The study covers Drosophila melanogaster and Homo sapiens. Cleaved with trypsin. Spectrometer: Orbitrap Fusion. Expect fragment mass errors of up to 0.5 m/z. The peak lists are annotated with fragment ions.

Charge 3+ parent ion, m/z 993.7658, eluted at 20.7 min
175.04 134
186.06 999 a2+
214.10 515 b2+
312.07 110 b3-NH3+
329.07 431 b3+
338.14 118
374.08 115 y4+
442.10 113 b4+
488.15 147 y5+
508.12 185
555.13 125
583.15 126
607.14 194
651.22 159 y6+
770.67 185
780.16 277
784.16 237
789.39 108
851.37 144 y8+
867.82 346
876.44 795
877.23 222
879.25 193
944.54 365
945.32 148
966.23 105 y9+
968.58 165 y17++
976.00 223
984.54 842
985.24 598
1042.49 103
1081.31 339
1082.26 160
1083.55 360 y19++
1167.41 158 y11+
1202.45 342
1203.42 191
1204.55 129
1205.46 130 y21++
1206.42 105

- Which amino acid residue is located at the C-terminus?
  Lysine, K.

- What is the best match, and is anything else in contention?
    NVDIENETEC[Carbamidomethyl]SDDYKSNDSLYNGGLK - confident

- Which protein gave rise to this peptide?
  Uncharacterized protein, isoform B (Ankrd11, Q8IQI3, Drosophila melanogaster), residues 197 to 222; number of other genes with the same peptide: 1.